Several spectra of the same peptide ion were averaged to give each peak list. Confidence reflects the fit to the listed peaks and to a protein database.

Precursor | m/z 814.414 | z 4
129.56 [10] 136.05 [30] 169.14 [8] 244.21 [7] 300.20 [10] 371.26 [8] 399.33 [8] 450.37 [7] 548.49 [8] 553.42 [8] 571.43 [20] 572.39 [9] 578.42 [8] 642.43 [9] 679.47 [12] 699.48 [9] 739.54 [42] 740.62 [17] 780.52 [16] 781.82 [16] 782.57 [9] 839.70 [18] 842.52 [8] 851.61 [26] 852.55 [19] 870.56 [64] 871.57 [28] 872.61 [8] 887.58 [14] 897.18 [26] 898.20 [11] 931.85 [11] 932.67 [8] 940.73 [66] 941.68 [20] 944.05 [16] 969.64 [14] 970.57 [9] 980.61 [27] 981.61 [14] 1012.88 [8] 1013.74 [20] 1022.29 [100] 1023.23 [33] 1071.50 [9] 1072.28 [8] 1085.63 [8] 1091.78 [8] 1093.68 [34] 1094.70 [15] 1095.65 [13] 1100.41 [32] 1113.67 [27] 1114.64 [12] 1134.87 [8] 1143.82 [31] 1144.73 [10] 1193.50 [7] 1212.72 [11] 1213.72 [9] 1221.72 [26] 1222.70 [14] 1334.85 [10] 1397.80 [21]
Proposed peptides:
- KLESLPAMVSGVYSDDNNLQLEATTQFRK | 0.99
Share of listed intensity explained: 71%; Order not fixed by the main ion series: K1-E3, S4-L5, P6-A7, D16-N18, F27-K29
Assigned peaks:
129.56 [10] [?] 136.05 [30] [Imm-Y] 169.14 [8] [?] 244.21 [7] [?] 300.20 [10] [?] 371.26 [8] [b3] 399.33 [8] [?] 450.37 [7] [y3] 548.49 [8] [?] 553.42 [8] [b5-18] 571.43 [20] [b5] 572.39 [9] [b5 isotope] 578.42 [8] [y4] 642.43 [9] [?] 679.47 [12] [y5] 699.48 [9] [?] 739.54 [42] [b7] 740.62 [17] [b7 isotope] 780.52 [16] [y6] 781.82 [16] [?] 782.57 [9] [?] 839.70 [18] [y14(2+)] 842.52 [8] [a8] 851.61 [26] [y7] 852.55 [19] [?] 870.56 [64] [b8] 871.57 [28] [b8 isotope] 872.61 [8] [?] 887.58 [14] [?] 897.18 [26] [y15(2+)] 898.20 [11] [?] 931.85 [11] [?] 932.67 [8] [?] 940.73 [66] [y16(2+)] 941.68 [20] [?] 944.05 [16] [?] 969.64 [14] [b9] 970.57 [9] [b9 isotope] 980.61 [27] [y8] 981.61 [14] [y8 isotope] 1012.88 [8] [?] 1013.74 [20] [?] 1022.29 [100] [y17(2+)] 1023.23 [33] [?] 1071.50 [9] [y18(2+)] 1072.28 [8] [?] 1085.63 [8] [a11] 1091.78 [8] [?] 1093.68 [34] [y9] 1094.70 [15] [y9 isotope] 1095.65 [13] [?] 1100.41 [32] [y19(2+)] 1113.67 [27] [b11] 1114.64 [12] [b11 isotope] 1134.87 [8] [y20-18(2+)] 1143.82 [31] [y20(2+)] 1144.73 [10] [?] 1193.50 [7] [?] 1212.72 [11] [b12] 1213.72 [9] [b12 isotope] 1221.72 [26] [y10] 1222.70 [14] [y10 isotope] 1334.85 [10] [y11] 1397.80 [21] [?]

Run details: The sample material stems from Zea mays. Note that fragmentation was by HCD. MS2 resolution: low (0.5 m/z tolerance).